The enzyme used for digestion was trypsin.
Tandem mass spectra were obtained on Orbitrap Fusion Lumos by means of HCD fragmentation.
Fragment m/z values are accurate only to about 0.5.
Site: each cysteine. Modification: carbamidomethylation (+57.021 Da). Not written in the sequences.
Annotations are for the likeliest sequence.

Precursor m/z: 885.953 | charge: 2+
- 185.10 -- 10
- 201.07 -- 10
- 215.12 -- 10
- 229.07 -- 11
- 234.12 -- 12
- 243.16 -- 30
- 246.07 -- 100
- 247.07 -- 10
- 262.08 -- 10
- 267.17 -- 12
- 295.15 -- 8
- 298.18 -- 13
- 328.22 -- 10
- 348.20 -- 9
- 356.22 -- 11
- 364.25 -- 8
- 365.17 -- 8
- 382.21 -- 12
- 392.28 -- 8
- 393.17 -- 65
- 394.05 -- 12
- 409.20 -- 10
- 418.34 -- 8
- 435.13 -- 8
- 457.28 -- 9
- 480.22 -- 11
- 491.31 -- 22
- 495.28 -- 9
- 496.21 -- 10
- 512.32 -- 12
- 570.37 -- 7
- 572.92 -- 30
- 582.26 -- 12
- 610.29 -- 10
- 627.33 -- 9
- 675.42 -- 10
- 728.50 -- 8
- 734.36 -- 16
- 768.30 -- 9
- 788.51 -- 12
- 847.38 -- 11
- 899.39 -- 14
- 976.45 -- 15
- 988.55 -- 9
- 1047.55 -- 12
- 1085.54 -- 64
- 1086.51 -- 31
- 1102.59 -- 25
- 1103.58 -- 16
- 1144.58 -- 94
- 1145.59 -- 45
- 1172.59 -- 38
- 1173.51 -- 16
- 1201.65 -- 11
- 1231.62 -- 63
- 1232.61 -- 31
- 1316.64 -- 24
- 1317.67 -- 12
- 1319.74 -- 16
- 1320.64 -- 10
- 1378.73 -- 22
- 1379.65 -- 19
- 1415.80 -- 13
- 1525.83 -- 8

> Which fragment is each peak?
mz,ion
246.07,y2
418.34,y4
728.50,y6
1102.59,y10
1201.65,y11
1316.64,y12
1415.80,y13
243.16,b2
356.22,b3
570.37,b5
1525.83,b14
1085.54,y10-17
215.12,a2
328.22,a3
1086.51,y10-17 M+1
1103.58,y10 M+1
1317.67,y12 M+1

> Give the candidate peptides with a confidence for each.
LEIVDVGAMDYFTAVK (very strong)

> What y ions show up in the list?
y2, y4, y6, y10, y11, y12 and y13.

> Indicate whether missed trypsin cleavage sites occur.
Missed sites: 0.

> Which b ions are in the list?
b2, b3, b5 and b14.

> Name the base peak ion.
m/z 246.07 is identified as y2, representing the last 2 residues (VK), charge 1+.